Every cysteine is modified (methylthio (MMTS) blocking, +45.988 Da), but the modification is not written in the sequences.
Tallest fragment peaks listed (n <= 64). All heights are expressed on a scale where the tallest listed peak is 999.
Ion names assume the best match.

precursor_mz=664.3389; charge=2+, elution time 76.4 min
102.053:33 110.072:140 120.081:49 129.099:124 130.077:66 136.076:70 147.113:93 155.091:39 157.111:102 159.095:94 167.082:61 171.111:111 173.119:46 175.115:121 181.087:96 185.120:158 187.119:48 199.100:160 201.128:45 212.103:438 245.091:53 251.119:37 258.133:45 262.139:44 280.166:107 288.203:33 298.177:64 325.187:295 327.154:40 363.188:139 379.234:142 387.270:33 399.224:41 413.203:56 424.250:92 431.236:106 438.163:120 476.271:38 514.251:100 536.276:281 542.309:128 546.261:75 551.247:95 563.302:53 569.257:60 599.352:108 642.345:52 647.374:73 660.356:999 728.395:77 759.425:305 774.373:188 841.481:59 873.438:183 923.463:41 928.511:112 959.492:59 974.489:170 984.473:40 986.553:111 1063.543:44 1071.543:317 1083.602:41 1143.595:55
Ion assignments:
m/z 660.356: y6
m/z 759.425: y7
m/z 325.187: int. PNL
m/z 363.188: y3
m/z 542.309: y10²⁺
m/z 438.163: b4-H2O
m/z 986.553: y9
m/z 280.166: int. PSI-H2O
m/z 514.251: int. PSITD
m/z 551.247: b5-H2O
m/z 147.113: y1
m/z 298.177: int. PSI
m/z 569.257: b5
m/z 563.302: y5
m/z 642.345: y6-H2O
m/z 262.139: y2
m/z 399.224: int. PSIT
m/z 1083.602: y10
m/z 476.271: y4
m/z 102.053: a1
Match: EDPNLVPSITDK (prob. 0.99)
Formula: C57H94N14O22 | Calculated mass: 1326.6667 Da | Explained intensity: 39% | Bonds covered: 9 of 11 | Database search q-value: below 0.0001 | Protein match: Cytochrome c oxidase subunit 5B, mitochondrial (COX5B, A0A8V0Z2Y8) | Residues: 150-161
Likely co-fragmented peptide: VGVPTVDLDAQGR (2+, m/z 663.85): y4 431.236, y5 546.261, y7 774.373, y8 873.438, y9 974.489, y10 1071.543

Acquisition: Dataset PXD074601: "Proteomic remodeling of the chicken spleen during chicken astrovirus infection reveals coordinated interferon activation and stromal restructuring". Sample species: Gallus gallus. The sample: strain: specific-pathogen-free White Leghorn; material: spleen; time: 4 days post-infection. Proteolysis was carried out with trypsin. Instrument = Q Exactive.